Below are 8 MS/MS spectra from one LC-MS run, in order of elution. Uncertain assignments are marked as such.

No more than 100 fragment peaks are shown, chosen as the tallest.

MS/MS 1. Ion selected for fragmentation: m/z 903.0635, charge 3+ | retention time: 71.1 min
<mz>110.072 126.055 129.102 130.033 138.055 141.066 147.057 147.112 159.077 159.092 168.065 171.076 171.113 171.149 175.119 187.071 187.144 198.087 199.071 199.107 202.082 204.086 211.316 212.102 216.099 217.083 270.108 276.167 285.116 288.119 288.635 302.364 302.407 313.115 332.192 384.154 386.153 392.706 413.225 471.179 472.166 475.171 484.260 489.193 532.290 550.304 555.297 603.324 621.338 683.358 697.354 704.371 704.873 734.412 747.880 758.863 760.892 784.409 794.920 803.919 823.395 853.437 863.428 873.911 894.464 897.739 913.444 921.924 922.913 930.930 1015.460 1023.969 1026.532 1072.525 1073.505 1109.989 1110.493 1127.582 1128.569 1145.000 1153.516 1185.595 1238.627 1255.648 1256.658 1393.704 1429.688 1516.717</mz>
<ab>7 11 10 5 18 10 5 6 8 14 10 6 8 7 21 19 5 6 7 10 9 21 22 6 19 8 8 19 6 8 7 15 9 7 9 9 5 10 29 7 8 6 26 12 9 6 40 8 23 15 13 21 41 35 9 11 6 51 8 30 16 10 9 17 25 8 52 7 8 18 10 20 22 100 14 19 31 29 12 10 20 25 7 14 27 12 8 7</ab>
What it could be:
#1 ADTNSGDWNTESC[+71.0371]QTLETQAAHTR (strong)
Matched intensity: 49%; Source protein: Adhesion G protein-coupled receptor B2 (Adgrb2, Q8CGM1); Protein positions: 876-899
Peaks accounted for: y(1) at 175.119; y(2) at 276.167; y(3) at 413.225; y(4) at 484.260; y(5) at 555.297; y(6) at 683.358; y(7) at 784.409; y(7)²⁺ at 392.706; y(8) at 913.444; y(9) at 1026.532; y(10) at 1127.582; y(11) at 1255.648; y(12) at 1429.688; y(13) at 1516.717; y(13)²⁺ at 758.863; y(15)²⁺ at 873.911; y(16)²⁺ at 930.930; y(17)²⁺ at 1023.969; y(19)²⁺ at 1109.989; y(20)²⁺ at 1153.516; b(2) at 187.071; b(3) at 288.119; b(5) at 489.193; y(16)-H2O²⁺ at 921.924; y(17)-NH3²⁺ at 1015.460; y(20)-NH3²⁺ at 1145.000; b(3)-H2O at 270.108; b(4)-H2O at 384.154; b(5)-H2O at 471.179; b(5)-NH3 at 472.166; a(2) at 159.077; int TN-H2O at 198.087; int DT-H2O at 199.071; int NS at 202.082; int TN at 216.099; int DT at 217.083; H immonium at 110.072; W immonium at 159.092; y(19)²⁺+i at 1110.493; y(10)+i at 1128.569

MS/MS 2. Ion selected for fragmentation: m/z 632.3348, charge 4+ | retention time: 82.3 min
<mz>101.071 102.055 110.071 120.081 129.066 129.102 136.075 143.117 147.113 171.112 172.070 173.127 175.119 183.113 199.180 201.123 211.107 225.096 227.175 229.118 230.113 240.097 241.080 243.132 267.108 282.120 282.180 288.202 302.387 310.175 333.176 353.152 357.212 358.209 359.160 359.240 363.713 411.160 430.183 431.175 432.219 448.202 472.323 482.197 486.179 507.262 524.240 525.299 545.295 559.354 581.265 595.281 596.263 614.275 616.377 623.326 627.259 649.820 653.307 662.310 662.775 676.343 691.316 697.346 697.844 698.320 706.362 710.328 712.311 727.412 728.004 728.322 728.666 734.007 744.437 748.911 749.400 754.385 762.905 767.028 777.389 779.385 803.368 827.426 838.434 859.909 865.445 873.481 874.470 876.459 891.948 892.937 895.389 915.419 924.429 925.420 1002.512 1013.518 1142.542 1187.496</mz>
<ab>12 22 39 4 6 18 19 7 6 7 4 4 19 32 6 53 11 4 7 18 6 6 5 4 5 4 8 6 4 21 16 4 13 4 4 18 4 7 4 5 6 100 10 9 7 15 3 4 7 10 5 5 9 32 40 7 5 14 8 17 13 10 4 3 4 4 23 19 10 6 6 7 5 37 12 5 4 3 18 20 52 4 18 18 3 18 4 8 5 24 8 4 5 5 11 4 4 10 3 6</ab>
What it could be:
#1 KLDPAQSASREN[+0.9840]LLEEQGSIALR (moderate)
#2 KLDPAQ[+0.9840]SASRENLLEEQGSIALR (very weak)
Peaks accounted for, assuming the first: y(1) at 175.119; y(2) at 288.202; y(3) at 359.240; y(4) at 472.323; y(5) at 559.354; y(6) at 616.377; y(7) at 744.437; y(8) at 873.481; y(9) at 1002.512; b(3) at 357.212; b(5) at 525.299; b(12)²⁺ at 649.820; b(13)²⁺ at 706.362; b(14)²⁺ at 762.905; b(15)²⁺ at 827.426; b(16)²⁺ at 891.948; y(7)-NH3 at 727.412; y(7)-H2O²⁺ at 363.713; b(13)-NH3²⁺ at 697.844; b(14)-NH3²⁺ at 754.385; Q immonium at 101.071; E immonium at 102.055; b(3)+i at 358.209; y(8)+i at 874.470

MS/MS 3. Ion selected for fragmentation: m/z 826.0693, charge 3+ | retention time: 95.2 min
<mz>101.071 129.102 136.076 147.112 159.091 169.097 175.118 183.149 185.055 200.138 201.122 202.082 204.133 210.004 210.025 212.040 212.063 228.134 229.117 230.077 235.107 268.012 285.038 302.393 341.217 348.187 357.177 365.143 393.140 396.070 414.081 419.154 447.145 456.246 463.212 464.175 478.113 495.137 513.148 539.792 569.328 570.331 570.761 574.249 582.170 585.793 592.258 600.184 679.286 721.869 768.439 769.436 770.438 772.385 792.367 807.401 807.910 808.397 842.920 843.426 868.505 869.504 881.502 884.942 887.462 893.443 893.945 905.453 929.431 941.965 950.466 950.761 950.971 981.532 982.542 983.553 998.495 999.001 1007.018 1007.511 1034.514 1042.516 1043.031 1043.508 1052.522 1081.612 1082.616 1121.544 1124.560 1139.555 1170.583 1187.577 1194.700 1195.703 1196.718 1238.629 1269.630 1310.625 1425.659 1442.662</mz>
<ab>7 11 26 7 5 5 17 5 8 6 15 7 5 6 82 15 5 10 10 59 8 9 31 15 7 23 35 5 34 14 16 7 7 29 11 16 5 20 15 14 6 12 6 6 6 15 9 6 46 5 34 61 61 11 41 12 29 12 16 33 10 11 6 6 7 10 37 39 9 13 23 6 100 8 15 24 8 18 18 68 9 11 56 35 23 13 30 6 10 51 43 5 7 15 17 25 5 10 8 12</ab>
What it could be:
#1 NNYALNTAATYAEPYRPVQ[+0.9840]YR (very weak)
#2 NN[+0.9840]YALNTAATYAEPYRPVQYR (very weak)
#3 N[+0.9840]NYALNTAATYAEPYRPVQYR (very weak)
Peaks accounted for, assuming the first: y(1) at 175.118; y(7) at 982.542; y(11)²⁺ at 721.869; y(12)²⁺ at 772.385; y(13)²⁺ at 807.910; y(14)²⁺ at 843.426; y(15)²⁺ at 893.945; y(16)²⁺ at 950.971; y(17)²⁺ at 1007.511; y(18)²⁺ at 1043.031; y(19)²⁺ at 1124.560; b(4) at 463.212; b(10) at 1034.514; y(11)-NH3 at 1425.659; y(15)-H2O²⁺ at 884.942; y(16)-H2O²⁺ at 941.965; y(17)-H2O²⁺ at 998.495; y(17)-NH3²⁺ at 999.001; b(2)-NH3 at 212.063; Y immonium at 136.076

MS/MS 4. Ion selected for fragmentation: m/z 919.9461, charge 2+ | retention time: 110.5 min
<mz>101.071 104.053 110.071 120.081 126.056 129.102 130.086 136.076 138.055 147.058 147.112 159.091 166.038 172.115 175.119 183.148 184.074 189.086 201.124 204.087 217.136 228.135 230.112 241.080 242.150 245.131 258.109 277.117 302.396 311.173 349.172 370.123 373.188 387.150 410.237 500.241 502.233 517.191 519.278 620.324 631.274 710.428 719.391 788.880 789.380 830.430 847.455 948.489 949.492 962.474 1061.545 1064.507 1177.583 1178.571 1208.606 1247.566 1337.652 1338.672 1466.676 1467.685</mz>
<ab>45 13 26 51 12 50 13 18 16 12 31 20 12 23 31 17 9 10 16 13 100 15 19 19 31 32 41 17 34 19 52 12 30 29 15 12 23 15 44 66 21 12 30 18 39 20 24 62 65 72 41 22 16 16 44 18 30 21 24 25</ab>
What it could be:
#1 MIQEEFVDQVTGLSDK (very strong)
Matched intensity: 68%; Peptide ends: one end was not made by the enzyme
Peaks accounted for: y(1) at 147.112; y(3) at 349.172; y(5) at 519.278; y(6) at 620.324; y(7) at 719.391; y(8) at 847.455; y(9) at 962.474; y(10) at 1061.545; y(11) at 1208.606; y(12) at 1337.652; y(13) at 1466.676; b(2) at 245.131; b(3) at 373.188; b(4) at 502.233; b(5) at 631.274; y(1)-H2O at 129.102; y(1)-NH3 at 130.086; y(8)-NH3 at 830.430; y(14)-H2O²⁺ at 788.880; y(14)-NH3²⁺ at 789.380; a(2) at 217.136; int VT at 201.124; int QV at 228.135; int QE-CO at 230.112; int IQ at 242.150; int QE at 258.109; int EF at 277.117; int QEE at 387.150; int IQEE at 500.241; Q immonium at 101.071; M immonium at 104.053; F immonium at 120.081; y(12)+i at 1338.672; y(13)+i at 1467.685

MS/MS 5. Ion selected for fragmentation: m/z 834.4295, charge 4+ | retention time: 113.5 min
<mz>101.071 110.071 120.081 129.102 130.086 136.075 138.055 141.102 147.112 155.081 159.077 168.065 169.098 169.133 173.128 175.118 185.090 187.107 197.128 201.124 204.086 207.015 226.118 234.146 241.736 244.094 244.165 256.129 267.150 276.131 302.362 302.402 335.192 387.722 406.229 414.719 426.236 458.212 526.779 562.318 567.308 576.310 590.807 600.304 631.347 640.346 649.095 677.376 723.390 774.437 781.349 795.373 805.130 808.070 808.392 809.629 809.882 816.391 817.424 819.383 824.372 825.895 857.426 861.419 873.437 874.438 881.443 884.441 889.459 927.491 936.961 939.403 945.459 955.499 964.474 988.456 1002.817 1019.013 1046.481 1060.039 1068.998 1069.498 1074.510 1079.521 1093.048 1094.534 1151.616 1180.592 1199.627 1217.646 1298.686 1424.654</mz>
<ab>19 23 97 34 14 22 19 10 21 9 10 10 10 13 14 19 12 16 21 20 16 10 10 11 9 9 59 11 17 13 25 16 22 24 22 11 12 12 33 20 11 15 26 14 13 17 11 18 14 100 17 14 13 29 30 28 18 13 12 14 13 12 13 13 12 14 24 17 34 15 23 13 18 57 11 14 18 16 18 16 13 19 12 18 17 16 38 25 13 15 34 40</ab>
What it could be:
#1 VSE[+14.0157]GPRPFAPVFFQSDDKVSLQDPSALATSK (weak)
#2 VSEGPR[+14.0157]PFAPVFFQSDDKVSLQDPSALATSK (weak)
Source protein: Microtubule-associated protein 2 (Map2, P20357); Protein positions: 332-362
Peaks accounted for, assuming the first: y(1) at 147.112; y(2) at 234.146; y(3) at 335.192; y(4) at 406.229; y(7) at 677.376; y(8) at 774.437; y(8)²⁺ at 387.722; y(9) at 889.459; y(12) at 1217.646; y(17)²⁺ at 881.443; y(18)²⁺ at 945.459; y(19)²⁺ at 1019.013; b(2) at 187.107; b(6) at 640.346; b(8) at 884.441; b(9) at 955.499; b(10)²⁺ at 526.779; b(11) at 1151.616; b(11)²⁺ at 576.310; b(12) at 1298.686; b(13)²⁺ at 723.390; y(1)-H2O at 129.102; y(1)-NH3 at 130.086; y(12)-H2O at 1199.627; y(12)-H2O²⁺ at 600.304; b(2)-H2O at 169.098; b(11)-H2O²⁺ at 567.308; b(17)-H2O²⁺ at 936.961; b(20)-NH3²⁺ at 1094.534; a(9) at 927.491; int GP at 155.081; int SA at 159.077; int PV-CO at 169.133; int SL-CO at 173.128; int PS at 185.090; int PV at 197.128; int SL at 201.124; int QD at 244.094; int PSA at 256.129; int FQ at 276.131; Q immonium at 101.071; F immonium at 120.081

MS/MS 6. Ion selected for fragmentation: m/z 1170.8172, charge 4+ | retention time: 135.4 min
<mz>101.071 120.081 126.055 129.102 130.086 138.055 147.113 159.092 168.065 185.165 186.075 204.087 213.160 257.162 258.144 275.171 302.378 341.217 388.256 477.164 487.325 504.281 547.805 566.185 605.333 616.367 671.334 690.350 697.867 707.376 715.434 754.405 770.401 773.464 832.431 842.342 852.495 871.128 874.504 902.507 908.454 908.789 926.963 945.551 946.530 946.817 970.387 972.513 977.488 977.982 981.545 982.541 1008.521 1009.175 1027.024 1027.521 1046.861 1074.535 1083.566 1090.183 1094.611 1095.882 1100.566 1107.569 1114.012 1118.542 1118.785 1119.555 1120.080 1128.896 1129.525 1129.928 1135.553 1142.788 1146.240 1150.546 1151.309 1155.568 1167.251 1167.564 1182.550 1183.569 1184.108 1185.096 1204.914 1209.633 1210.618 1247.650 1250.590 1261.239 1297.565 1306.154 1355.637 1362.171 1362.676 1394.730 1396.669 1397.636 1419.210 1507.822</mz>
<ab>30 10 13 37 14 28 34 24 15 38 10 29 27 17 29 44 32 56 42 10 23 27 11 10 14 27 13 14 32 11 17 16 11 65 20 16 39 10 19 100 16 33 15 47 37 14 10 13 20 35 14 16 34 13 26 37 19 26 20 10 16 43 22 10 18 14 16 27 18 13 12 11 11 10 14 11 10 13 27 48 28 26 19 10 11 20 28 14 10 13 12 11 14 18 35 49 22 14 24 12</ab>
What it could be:
#1 LVQYLREC[+47.9847]EDVM[+15.9949]DWINDKEAIVTSEELGQDLEHVEVLQK (strong)
Matched intensity: 59%
Peaks accounted for: y(1) at 147.113; y(2) at 275.171; y(3) at 388.256; y(4) at 487.325; y(5) at 616.367; y(6) at 715.434; y(7) at 852.495; y(8) at 981.545; y(9) at 1094.611; y(9)²⁺ at 547.805; y(10) at 1209.633; y(10)²⁺ at 605.333; y(12) at 1394.730; y(12)²⁺ at 697.867; y(13) at 1507.822; y(13)²⁺ at 754.405; y(16)²⁺ at 926.963; y(17)²⁺ at 977.488; y(18)²⁺ at 1027.024; y(19)²⁺ at 1083.566; y(22)²⁺ at 1247.650; y(24)²⁺ at 1362.171; y(24)³⁺ at 908.454; b(2) at 213.160; b(3) at 341.217; b(4) at 504.281; b(6) at 773.464; b(7) at 902.507; b(9) at 1182.550; b(10) at 1297.565; b(11) at 1396.669; b(34)³⁺ at 1355.637; y(1)-H2O at 129.102; y(1)-NH3 at 130.086; y(2)-H2O at 257.162; y(2)-NH3 at 258.144; a(2) at 185.165; a(7) at 874.504; int DVM[+15.9949]D at 477.164; int REC[+47.9847]E at 566.185; Q immonium at 101.071; W immonium at 159.092; y(24)³⁺+i at 908.789; y(17)²⁺+i at 977.982; y(8)+i at 982.541; y(18)²⁺+i at 1027.521; b(9)+i at 1183.569; y(10)+i at 1210.618; y(24)²⁺+i at 1362.676

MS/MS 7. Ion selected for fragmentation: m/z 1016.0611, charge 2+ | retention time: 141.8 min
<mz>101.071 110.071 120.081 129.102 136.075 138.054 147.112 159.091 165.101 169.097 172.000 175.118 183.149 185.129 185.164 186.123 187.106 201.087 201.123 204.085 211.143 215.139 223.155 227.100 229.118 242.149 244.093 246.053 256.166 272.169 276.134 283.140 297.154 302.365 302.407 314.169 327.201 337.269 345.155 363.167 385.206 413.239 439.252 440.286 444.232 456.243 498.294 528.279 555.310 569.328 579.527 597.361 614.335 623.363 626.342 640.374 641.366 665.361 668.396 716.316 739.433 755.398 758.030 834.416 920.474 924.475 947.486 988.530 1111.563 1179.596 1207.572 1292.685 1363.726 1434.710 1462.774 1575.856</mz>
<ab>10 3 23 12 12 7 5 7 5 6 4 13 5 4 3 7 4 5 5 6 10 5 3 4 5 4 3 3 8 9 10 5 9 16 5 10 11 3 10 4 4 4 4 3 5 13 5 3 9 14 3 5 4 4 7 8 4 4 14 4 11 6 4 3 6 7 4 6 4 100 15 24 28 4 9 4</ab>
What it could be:
#1 AALAELVALPC[+71.0371]FFTLQPR (moderate)
Peaks accounted for: y(1) at 175.118; y(2) at 272.169; y(9) at 1179.596; y(10) at 1292.685; y(11) at 1363.726; y(12) at 1462.774; y(13) at 1575.856; b(3) at 256.166; b(4) at 327.201; b(5) at 456.243; b(6) at 569.328; b(7) at 668.396; b(8) at 739.433; int LP-CO at 183.149; int AL at 185.129; int AE at 201.087; int LP at 211.143; int TL at 215.139; int LQ at 242.149; int LAE at 314.169; int ALAE at 385.206; int AELV at 413.239; Q immonium at 101.071; F immonium at 120.081

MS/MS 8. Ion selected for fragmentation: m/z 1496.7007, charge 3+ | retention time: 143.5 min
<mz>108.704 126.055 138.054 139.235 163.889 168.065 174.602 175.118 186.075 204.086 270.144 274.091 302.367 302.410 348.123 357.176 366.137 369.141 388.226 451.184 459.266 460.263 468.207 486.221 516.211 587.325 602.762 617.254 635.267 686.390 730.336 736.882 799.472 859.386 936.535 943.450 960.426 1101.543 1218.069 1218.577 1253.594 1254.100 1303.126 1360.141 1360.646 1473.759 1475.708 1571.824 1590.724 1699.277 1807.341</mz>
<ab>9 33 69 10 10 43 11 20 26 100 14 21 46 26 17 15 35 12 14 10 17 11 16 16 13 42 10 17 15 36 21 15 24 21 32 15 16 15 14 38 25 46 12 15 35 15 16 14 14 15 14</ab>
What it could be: no confident match

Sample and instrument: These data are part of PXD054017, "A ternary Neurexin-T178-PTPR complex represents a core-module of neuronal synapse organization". Organisms in this study: Mus musculus and Rattus norvegicus. Conditions of this sample: material: brain membrane fraction; treatment: none (input membranes); method: Q Exactive HF-X, HCD top25. The proteins underwent trypsin digestion. Fragmented by HCD.